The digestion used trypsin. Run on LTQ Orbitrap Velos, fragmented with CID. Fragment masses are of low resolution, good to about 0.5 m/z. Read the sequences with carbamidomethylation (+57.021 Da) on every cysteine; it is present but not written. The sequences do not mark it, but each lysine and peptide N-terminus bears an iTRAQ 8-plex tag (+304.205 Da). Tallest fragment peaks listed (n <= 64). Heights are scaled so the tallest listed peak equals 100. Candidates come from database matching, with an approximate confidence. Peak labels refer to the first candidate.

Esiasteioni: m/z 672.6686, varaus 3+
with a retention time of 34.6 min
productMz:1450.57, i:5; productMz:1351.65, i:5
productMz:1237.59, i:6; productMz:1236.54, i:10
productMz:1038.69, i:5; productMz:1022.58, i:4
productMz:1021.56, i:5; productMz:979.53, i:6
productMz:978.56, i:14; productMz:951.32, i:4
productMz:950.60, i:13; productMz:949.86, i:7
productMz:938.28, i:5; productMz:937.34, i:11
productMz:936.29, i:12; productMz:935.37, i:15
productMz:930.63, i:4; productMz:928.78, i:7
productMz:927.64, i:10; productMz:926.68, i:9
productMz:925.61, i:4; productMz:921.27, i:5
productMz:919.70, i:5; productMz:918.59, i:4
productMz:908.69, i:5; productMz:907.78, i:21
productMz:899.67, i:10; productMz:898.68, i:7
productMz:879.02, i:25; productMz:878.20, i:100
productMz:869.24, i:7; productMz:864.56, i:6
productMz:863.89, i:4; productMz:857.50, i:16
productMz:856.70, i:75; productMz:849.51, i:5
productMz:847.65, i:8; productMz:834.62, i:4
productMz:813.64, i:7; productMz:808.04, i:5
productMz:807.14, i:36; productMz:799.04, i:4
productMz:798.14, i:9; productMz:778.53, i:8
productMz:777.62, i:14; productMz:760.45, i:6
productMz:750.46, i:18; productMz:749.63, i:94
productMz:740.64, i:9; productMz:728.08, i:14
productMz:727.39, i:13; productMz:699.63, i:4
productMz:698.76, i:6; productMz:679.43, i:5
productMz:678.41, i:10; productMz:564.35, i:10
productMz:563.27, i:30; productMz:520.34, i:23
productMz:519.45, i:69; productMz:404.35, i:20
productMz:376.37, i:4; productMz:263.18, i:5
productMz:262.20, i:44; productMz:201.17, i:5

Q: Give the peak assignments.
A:
y2	262.20
y5	563.27
y6	678.41
y9	1038.69
y13(2+)	698.76
y14(2+)	749.63
y15(2+)	807.14
b1	404.35
b2	519.45
b6	849.51
b7	978.56
b11(2+)	727.39
b13(2+)	813.64
b14(2+)	878.20
y9-NH3	1021.56
y14-H2O(2+)	740.64
y15-H2O(2+)	798.14
b5-H2O	760.45
a1	376.37
a7	950.60
b2 iso1	520.34
y5 iso1	564.35
y6 iso1	679.43
b7 iso1	979.53
y9-NH3 iso1	1022.58

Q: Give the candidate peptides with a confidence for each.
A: VDTGTAEGFRDTAESR
Probability correct: 99%
Lower-ranked matches: -